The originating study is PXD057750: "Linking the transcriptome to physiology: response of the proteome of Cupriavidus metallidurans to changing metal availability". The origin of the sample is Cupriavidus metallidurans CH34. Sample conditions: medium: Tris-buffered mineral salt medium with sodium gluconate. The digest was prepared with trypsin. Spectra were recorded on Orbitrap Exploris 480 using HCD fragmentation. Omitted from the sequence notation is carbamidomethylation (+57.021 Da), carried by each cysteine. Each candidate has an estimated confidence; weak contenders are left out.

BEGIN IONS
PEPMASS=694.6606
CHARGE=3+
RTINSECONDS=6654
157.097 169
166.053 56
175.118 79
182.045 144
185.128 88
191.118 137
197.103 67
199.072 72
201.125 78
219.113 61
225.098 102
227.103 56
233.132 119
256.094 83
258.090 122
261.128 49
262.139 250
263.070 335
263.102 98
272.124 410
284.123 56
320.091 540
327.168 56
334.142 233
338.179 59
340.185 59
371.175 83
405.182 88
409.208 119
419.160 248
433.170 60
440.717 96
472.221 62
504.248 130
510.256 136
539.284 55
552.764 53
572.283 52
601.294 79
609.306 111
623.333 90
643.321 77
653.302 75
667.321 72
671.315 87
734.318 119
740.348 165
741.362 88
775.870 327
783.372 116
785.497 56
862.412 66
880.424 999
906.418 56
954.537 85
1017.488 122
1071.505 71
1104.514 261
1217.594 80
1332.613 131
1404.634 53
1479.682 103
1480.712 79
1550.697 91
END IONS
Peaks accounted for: 157.10 b2+, 185.13 internal IA, 191.12 internal AF-CO, 197.10 internal SH-CO, 201.13 internal IS, 219.11 internal AF, 225.10 internal SH, 233.13 internal M(+15.99)I-CO, 258.09 internal PC, 261.13 internal M(+15.99)I, 262.14 y2+, 263.07 internal DM(+15.99), 263.10 internal FD, 272.12 b3+, 320.09 internal GDM(+15.99), 334.14 internal AFD, 371.18 internal PCL, 409.21 y3+, 419.16 b4+, 440.72 y7++, 472.22 internal PCLT, 510.26 y4+, 539.28 b6-CH4SO+, 552.76 y9++, 609.31 y10++, 623.33 y5+, 734.32 internal PCLTFD, 740.35 y12++, 775.87 y13++, 783.37 y6+, 862.41 y7-H2O+, 880.42 y7+, 1017.49 y8+, 1104.51 y9+, 1217.59 y10+, 1332.61 y11+, 1479.68 y12+
Proposed sequence: VGDM(+15.99)IAFDISHPCLTFDK (near certain, 99%)
PTMs: oxidation on M4; Mass error: +0.1 ppm; Backbone bonds with an ion: 15 of 17; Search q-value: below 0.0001; Taxon: Cupriavidus metallidurans; Residues the ladder does not order: V1-G2, D17-K18